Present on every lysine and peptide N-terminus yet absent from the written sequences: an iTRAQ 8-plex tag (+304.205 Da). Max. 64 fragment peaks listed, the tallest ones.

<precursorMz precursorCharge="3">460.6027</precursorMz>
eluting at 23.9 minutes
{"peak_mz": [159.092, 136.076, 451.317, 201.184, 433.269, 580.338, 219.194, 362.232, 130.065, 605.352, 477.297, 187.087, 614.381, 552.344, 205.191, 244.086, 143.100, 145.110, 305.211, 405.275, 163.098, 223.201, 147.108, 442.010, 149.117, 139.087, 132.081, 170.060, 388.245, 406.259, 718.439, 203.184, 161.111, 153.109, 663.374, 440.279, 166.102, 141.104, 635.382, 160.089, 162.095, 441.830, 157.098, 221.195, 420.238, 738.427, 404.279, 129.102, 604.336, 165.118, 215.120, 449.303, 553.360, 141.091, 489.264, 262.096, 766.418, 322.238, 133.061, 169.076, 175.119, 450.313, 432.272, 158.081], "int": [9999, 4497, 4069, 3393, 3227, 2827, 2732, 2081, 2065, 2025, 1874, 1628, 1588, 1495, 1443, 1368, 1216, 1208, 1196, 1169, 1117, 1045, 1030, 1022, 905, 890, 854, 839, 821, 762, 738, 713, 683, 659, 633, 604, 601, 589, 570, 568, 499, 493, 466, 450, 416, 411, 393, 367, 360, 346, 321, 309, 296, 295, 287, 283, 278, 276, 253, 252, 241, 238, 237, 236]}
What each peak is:
  175.119 y1 +R
  362.232 b1 +G
  433.269 b2 +A
  580.338 b3 +F
  766.418 b5 +GE
  405.275 a2
  552.344 a3
  305.211 tag ion
Proposed peptide: GAFGEVQLVR (fairly high)
Mods: only the fixed ones
Formula: C55[13C]7H102N17[15N]O17
Calculated monoisotopic mass: 1378.7876 Da
Mass error: -0.9 ppm
Share of listed intensity explained: 17%
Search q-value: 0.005
Observed mass: 1378.786 Da
Order not fixed by the main ion series: G4-E5, V6-V9

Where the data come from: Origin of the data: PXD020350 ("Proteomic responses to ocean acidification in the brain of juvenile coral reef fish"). Sampled organism(s): Acanthochromis polyacanthus. Sample details: material: whole brain; time: juvenile, 5 weeks old; extract: protein, tryptic peptides, SCX fractionated; mixed channels: control and elevated CO2 (short-term, long-term, inter-generational) for sensitive and tolerant parental phenotypes. Digestion was done with trypsin. The instrument in this experiment was Q Exactive HF.